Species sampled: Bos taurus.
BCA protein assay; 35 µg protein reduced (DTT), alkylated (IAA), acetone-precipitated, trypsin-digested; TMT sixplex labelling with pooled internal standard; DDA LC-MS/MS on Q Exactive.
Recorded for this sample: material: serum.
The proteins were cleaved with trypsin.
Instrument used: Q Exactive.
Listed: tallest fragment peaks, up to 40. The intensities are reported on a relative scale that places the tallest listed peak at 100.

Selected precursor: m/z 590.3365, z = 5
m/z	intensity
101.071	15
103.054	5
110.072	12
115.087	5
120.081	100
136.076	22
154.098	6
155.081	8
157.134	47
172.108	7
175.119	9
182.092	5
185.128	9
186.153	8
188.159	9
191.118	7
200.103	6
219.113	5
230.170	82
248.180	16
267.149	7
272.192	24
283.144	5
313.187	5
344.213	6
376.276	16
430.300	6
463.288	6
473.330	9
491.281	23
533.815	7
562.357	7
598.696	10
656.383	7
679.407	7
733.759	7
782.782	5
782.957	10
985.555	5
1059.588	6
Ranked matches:
- [TMT6plex]-AIQAAFFYLEPRHAEDK[TMT6plex]LITR (90%)
Modified residues: a TMT 6/10/11-plex tag on the N-terminus and a TMT 6/10/11-plex tag on K17 | Error: -0.8 ppm | Precursor neutral mass: 2946.646 Da | Stretches of unproven order: A1-F7, Y8-E10, P11-R12, H13-D16, K17-T20
Assigned peaks: 120.081: immonium F, 230.170: cleaved tag, 136.076: immonium Y, 101.071: immonium Q, 110.072: immonium H, 782.957: y_11++, 175.119: y_1, 656.383: y_9++, 430.300: y_5++, 985.555: y_14++, 313.187: int IQA